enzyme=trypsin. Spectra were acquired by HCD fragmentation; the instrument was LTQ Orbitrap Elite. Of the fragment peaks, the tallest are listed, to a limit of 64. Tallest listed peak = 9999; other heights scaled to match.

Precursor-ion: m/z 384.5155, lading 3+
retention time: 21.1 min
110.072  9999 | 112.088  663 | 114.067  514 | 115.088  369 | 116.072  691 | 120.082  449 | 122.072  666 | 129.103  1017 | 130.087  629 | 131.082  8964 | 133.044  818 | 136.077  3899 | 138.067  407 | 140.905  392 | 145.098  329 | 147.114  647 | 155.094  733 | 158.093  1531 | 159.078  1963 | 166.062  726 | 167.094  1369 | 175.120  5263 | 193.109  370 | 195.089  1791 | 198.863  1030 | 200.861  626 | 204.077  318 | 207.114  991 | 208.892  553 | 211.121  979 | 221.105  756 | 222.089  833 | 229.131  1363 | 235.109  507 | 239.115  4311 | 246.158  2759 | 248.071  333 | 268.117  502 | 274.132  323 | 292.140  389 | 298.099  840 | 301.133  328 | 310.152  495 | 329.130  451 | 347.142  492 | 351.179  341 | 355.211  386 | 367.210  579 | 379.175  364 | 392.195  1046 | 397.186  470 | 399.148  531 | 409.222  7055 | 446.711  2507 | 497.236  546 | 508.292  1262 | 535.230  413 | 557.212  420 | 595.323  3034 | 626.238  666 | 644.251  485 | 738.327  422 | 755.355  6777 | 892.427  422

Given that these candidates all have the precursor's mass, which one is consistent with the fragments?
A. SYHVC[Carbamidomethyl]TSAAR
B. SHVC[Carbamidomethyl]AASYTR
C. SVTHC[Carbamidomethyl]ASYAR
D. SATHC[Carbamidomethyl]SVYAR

SATHC[Carbamidomethyl]SVYAR, listed as D. Count the b and y ions that match: 2 for A, 1 for B, 3 for C and 12 for D.

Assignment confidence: confident, 99%
Labelled peaks: 110.072 is imm(H), 112.088 is imm(R-NH3), 131.082 is a2, 133.044 is imm(C(cam)), 136.077 is imm(Y), 158.093 is y1-NH3, 159.078 is b2, 175.120 is y1, 207.114 is YA-CO internal, 211.121 is TH-CO internal, 221.105 is TH-H2O internal, 229.131 is y2-NH3, 235.109 is YA internal, 239.115 is TH internal, 246.158 is y2, 248.071 is C[Carbamidomethyl]S internal, 292.140 is ATH-H2O internal, 298.099 is HC[Carbamidomethyl] internal, 310.152 is ATH internal, 329.130 is C[Carbamidomethyl]SV-H2O internal, 347.142 is C[Carbamidomethyl]SV internal, 379.175 is b4-H2O, 392.195 is y3-NH3, 397.186 is b4, 399.148 is THC[Carbamidomethyl] internal, 409.222 is y3, 446.711 is y7(2+), 497.236 is y8(2+), 508.292 is y4, 557.212 is b5, 595.323 is y5, 626.238 is b6-H2O, 644.251 is b6, 738.327 is y6-NH3, 755.355 is y6